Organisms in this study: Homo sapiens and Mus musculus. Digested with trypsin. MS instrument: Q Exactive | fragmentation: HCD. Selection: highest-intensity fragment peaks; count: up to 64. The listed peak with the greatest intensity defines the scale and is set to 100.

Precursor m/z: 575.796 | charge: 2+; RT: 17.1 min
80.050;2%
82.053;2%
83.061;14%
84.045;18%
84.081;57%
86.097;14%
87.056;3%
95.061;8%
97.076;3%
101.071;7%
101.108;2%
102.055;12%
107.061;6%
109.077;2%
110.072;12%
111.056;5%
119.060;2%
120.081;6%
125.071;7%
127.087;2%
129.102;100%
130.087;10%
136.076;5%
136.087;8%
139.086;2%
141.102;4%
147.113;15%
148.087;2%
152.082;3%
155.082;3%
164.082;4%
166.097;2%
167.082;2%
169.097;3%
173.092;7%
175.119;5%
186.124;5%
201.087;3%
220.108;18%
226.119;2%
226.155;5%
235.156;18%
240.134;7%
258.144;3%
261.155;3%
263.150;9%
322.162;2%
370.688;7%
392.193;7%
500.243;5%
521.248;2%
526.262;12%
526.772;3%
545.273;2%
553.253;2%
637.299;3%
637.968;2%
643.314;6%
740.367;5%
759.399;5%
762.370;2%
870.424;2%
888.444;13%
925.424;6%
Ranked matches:
  (+26)-VHELEQQNK (70%)
Precursor neutral mass: 1149.577 Da
Labelled peaks: 84.05 [imm(E-H2O)] | 84.08 [imm(K-NH3)] | 86.10 [imm(L/I)] | 87.06 [imm(N)] | 101.07 [imm(Q)] | 101.11 [imm(K)] | 102.06 [imm(E)] | 110.07 [imm(H)] | 129.10 [y1-H2O] | 130.09 [y1-NH3] | 147.11 [y1] | 235.16 [a2] | 261.16 [y2] | 263.15 [b2] | 392.19 [b3] | 500.24 [y4-NH3] | 759.40 [y6] | 870.42 [y7-H2O] | 888.44 [y7]